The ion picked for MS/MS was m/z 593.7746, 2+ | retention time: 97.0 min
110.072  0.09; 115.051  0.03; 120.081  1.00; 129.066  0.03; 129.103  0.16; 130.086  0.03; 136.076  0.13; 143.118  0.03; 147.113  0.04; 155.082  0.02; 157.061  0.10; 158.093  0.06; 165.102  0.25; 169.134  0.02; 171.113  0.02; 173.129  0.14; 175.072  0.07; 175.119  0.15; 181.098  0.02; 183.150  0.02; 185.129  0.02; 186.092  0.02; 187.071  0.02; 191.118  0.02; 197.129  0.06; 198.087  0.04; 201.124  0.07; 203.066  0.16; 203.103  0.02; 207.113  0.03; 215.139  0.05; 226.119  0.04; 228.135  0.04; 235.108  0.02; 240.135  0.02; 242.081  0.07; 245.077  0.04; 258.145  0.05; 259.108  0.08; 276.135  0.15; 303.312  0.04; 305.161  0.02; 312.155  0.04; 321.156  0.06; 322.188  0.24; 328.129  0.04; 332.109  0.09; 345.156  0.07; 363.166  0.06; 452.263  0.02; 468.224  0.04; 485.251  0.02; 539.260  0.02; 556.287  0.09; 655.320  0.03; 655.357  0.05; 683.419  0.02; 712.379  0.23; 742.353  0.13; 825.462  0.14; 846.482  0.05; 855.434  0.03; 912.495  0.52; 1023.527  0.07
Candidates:
1) SDEISFADFR, 99%
PTMs: none
Chemical formula: C52H75N13O19
Monoisotopic mass: 1185.5302 Da
Bond coverage: 6 of 9
Fragment annotation: 120.081 (imm(F)); 322.188 (y2); 203.066 (b2); 175.119 (y1); 742.353 (y6); 332.109 (b3); 175.072 (a2); 158.093 (y1-17); 363.166 (y6-17^2+); 855.434 (y7); 655.320 (y5); 305.161 (y2-17)

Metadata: Source organism: Mus musculus. Sample conditions: strain: C57BL/6J; material: isolated lung alveolar type 2 cells; genotype: Sftpc I73T knock-in (I73T/CreERT). Protease for the digest: trypsin. Instrument: Q Exactive HF, HCD.